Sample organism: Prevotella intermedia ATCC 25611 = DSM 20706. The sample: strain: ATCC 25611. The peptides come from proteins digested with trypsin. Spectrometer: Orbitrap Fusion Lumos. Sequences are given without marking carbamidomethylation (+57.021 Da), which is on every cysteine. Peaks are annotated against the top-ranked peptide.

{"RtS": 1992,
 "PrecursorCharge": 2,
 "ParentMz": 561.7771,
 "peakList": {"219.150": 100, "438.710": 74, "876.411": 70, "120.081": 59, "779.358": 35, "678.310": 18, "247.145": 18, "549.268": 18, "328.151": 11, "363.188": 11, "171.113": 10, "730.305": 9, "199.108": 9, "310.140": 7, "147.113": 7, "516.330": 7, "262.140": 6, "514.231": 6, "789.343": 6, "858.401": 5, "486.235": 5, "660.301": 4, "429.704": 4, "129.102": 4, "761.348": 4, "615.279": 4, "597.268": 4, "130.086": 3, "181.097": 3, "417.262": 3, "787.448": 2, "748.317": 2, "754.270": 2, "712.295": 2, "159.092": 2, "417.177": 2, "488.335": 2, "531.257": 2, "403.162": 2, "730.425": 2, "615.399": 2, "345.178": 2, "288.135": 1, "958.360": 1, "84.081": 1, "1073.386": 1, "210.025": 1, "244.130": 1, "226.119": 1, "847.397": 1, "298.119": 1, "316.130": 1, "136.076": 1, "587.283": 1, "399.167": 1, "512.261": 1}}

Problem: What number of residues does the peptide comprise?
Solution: 9 amino acid residues.

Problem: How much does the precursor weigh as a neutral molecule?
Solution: The expression (m/z − 1.00728) × 2 evaluates to 1121.540 Da.

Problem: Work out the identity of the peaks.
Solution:
* 147.113 = y1 +K
* 262.140 = y2 +D
* 363.188 = y3 +T
* 549.268 = y4 +W
* 678.310 = y5 +E
* 779.358 = y6 +T
* 876.411 = y7 +P
* 438.710 = y7^2+
* 247.145 = b2 +FV
* 129.102 = y1-18
* 130.086 = y1-17
* 244.130 = y2-18
* 345.178 = y3-18
* 531.257 = y4-18
* 660.301 = y5-18
* 761.348 = y6-18
* 858.401 = y7-18
* 429.704 = y7-18^2+
* 219.150 = a2
* 171.113 = int. PT-28
* 181.097 = int. PT-18
* 199.108 = int. PT
* 288.135 = int. WT
* 298.119 = int. EW-18
* 310.140 = int. PTE-18
* 316.130 = int. EW
* 328.151 = int. PTE
* 399.167 = int. TEW-18
* 403.162 = int. WTD
* 417.177 = int. TEW
* 514.231 = int. PTEW
* 615.279 = int. PTEWT
* 730.305 = int. PTEWTD
* 84.081 = immonium K-17
* 120.081 = immonium F
* 159.092 = immonium W

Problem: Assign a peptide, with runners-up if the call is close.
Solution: FVPTEWTDK
Assignment confidence: 99%
Alternative assignments: -

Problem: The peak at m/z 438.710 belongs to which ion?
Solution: The signal at m/z 438.710 is annotated y7^2+: the last 7 residues (PTEWTDK), charge 2+.

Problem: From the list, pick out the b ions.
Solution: b2.

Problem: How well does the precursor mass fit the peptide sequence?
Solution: The error is +0.3 ppm relative to the theoretical m/z of 561.7769.

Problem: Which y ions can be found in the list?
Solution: y1, y2, y3, y4, y5, y6 and y7.